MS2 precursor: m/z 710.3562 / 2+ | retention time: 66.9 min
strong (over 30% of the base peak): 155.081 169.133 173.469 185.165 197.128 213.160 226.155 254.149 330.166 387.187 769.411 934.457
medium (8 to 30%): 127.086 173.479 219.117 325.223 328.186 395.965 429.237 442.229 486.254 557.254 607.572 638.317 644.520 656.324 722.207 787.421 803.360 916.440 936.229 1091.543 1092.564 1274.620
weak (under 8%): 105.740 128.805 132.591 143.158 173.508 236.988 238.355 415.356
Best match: IVDTGTSLM[Oxidation]VGPVD
Confidence in the match: almost certain
PTMs: oxidation on M9 | Molecular formula: C60H102N14O23S | Monoisotopic mass: 1418.6963 Da | Matched intensity: 71% | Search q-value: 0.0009 | Protein match: Cathepsin D (CTSD, P07339) | Location: 293-306 | Protein's organism: Homo sapiens | Observed mass: 1418.698 Da | Residues the ladder does not order: I1-V2, T6-L8, P12-D14
Matched peaks: 127.086 (int(GP-CO)); 155.081 (int(GP)); 169.133 (int(PV-CO)); 185.165 (a2); 197.128 (int(PV)); 213.160 (b2); 254.149 (int(VGP)); 328.186 (b3); 330.166 (y3); 387.187 (y4); 429.237 (b4); 486.254 (b5); 656.324 (b7-H2O); 769.411 (b8-H2O); 787.421 (b8); 916.440 (b9-H2O); 934.457 (b9)

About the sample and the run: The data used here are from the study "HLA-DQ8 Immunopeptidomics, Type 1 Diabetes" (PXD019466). Taxon: Homo sapiens. Experimental condition: material: B lymphoblastoid cells (EBV-transformed), HLA-DQ8 immunopurified peptides; extract: anti-HLA-DQ immunoaffinity, acid elution. Digestion: none; peptides measured without protease treatment. Instrument: Orbitrap Fusion.